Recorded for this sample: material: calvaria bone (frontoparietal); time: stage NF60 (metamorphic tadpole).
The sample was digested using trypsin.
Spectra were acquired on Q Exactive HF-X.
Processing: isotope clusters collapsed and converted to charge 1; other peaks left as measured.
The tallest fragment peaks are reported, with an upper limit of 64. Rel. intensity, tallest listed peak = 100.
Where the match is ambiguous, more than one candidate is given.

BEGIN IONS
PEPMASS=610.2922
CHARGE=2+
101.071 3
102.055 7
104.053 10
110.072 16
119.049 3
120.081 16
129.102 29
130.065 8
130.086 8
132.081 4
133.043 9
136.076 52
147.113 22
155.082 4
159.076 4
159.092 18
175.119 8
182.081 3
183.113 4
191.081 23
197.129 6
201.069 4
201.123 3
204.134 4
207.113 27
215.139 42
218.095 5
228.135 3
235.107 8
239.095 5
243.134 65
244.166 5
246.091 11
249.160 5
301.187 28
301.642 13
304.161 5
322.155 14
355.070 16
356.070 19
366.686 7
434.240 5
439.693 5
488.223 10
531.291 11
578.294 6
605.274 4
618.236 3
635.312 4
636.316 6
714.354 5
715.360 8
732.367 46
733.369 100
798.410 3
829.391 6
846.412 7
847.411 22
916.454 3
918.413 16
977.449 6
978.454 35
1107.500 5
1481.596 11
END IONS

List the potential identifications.
  LEMNPGSGTWK, 99%

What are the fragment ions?
243.13,b2
732.37,y7
215.14,a2
129.10,y1-H2O
147.11,y1
159.09,immonium W
104.05,immonium M
130.09,y1-NH3
102.06,immonium E
366.69,y7²⁺
846.41,y8
829.39,y8-NH3
977.45,y9
578.29,y5
434.24,y3
714.35,y7-H2O
635.31,y6